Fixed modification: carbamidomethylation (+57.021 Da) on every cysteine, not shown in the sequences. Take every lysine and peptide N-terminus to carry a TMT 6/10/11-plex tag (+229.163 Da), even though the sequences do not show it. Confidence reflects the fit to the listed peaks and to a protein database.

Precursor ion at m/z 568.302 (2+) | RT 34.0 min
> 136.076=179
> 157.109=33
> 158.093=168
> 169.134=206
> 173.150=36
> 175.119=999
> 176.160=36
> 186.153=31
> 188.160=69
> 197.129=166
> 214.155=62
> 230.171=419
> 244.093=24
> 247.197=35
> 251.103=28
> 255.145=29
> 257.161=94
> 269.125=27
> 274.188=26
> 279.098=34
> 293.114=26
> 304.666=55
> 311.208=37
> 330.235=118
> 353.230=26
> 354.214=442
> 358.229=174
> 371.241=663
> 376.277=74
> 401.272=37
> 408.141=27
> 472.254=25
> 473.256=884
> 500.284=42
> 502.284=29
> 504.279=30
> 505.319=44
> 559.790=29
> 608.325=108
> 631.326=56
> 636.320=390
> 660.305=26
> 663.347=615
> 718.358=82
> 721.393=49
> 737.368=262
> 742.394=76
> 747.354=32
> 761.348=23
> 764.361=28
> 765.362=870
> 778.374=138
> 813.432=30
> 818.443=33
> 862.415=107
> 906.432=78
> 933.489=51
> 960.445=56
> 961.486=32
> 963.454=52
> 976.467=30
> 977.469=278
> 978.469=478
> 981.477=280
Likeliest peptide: QDYEPVR
Confidence: 0.99
PTMs: only the fixed ones; Elemental formula: C47[13C]4H79N12[15N]O16; Calculated mass: 1134.5872 Da; Bond coverage: 6 of 6; From protein: Plasma membrane calcium-transporting ATPase 2 (Atp2b2, Q9R0K7)
Annotated peaks: 136.076 = Imm-Y, 157.109 = y1-H2O, 158.093 = y1-NH3, 169.134 = PV-CO internal, 175.119 = y1, 197.129 = PV internal, 230.171 = tag ion, 251.103 = DY-CO internal, 257.161 = y2-NH3, 274.188 = y2, 279.098 = DY internal, 293.114 = YE internal, 330.235 = a1, 353.230 = y3-H2O, 354.214 = y3-NH3, 358.229 = b1, 371.241 = y3, 408.141 = DYE internal, 473.256 = b2, 500.284 = y4, 559.790 = parent-NH3 2+, 608.325 = a3, 636.320 = b3, 663.347 = y5, 737.368 = a4, 747.354 = b4-H2O, 761.348 = y6-NH3, 765.362 = b4, 778.374 = y6, 862.415 = b5, 933.489 = a6, 961.486 = b6
Probable second peptide in the scan: GTNESLER (2+), giving 502.284 = b3, 504.279 = y4, 631.326 = b4, 718.358 = b5

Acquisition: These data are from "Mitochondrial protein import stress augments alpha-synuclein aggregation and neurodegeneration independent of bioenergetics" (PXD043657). The sample material stems from Mus musculus. Sample details: material: spinal cord, Triton X-100 insoluble fraction; extract: 0.5% Triton X-100 insoluble fraction. The proteins were cleaved with trypsin. For these measurements the instrument was Orbitrap Fusion Lumos.